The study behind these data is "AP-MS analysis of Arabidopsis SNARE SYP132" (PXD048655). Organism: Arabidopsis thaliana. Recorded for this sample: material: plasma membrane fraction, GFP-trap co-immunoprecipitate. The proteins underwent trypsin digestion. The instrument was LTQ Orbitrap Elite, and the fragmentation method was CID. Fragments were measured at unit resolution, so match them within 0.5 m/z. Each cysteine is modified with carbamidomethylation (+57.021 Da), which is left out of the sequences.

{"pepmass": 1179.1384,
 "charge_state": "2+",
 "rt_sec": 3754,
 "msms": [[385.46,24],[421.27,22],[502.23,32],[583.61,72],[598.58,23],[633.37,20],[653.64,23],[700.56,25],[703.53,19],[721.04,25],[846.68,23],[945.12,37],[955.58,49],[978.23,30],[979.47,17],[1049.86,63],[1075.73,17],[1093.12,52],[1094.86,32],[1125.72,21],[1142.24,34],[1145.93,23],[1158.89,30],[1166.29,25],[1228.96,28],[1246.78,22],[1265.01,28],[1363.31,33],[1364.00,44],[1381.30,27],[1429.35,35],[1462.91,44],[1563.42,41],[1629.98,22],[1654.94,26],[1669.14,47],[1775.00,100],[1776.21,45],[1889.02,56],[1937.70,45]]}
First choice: no reliable match
Precursor neutral mass: 2356.262 Da